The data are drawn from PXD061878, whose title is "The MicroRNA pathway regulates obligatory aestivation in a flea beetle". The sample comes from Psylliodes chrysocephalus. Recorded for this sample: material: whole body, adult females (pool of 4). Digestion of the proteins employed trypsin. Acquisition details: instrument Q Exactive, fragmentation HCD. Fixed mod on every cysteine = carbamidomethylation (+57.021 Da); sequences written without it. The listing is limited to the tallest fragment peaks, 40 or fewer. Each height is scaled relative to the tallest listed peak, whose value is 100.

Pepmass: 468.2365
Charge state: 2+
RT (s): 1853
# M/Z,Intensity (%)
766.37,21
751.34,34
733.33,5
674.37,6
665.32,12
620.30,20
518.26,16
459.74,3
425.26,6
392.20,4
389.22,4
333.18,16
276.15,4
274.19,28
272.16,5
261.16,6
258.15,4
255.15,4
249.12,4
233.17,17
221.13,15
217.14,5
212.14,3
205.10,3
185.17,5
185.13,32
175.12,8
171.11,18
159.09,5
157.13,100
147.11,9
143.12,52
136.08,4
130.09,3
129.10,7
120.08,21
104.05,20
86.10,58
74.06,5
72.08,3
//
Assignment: ALMTWGEK [99%]
PTMs: none; Chemical formula: C42H66N10O12S; Theoretical neutral mass: 934.4582 Da; Error: +0.2 ppm; Explained intensity: 54%; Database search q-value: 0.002; From protein: EF-hand domain-containing protein (PSYICH_LOCUS14767, A0A9P0D530); Observed mass: 934.458 Da; Order not shown by the fragments: A1-L2, T4-W5
Peak identities:
74.06 → imm(T)
86.10 → imm(L/I)
104.05 → imm(M)
129.10 → y_1-H2O
130.09 → y_1-NH3
147.11 → y_1
157.13 → a_2
159.09 → imm(W)
185.13 → b_2
258.15 → y_2-H2O
276.15 → y_2
333.18 → y_3
620.30 → y_5
733.33 → y_6-H2O
751.34 → y_6